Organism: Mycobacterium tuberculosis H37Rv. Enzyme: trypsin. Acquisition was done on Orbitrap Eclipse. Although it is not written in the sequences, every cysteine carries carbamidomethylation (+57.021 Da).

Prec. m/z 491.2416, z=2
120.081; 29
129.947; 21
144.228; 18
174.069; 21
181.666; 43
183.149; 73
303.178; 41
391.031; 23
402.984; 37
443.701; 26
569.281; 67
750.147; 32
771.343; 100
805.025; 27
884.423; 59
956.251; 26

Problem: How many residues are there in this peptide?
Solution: It has 8 residues.

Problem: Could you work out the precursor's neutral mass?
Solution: 980.469 Da [(m/z − 1.00728) × 2].

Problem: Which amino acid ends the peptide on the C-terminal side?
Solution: Arginine (R)

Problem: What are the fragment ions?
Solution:
  303.178 y2 +QR
  569.281 y4 +HE
  771.343 y6 +SD
  884.423 y7 +L
  183.149 a2

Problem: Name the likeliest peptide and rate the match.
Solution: PLSDHEQR
Confidence: confident
Also possible: n/a

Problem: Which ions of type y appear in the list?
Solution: y2, y4, y6 and y7.

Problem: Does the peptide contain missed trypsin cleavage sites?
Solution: None.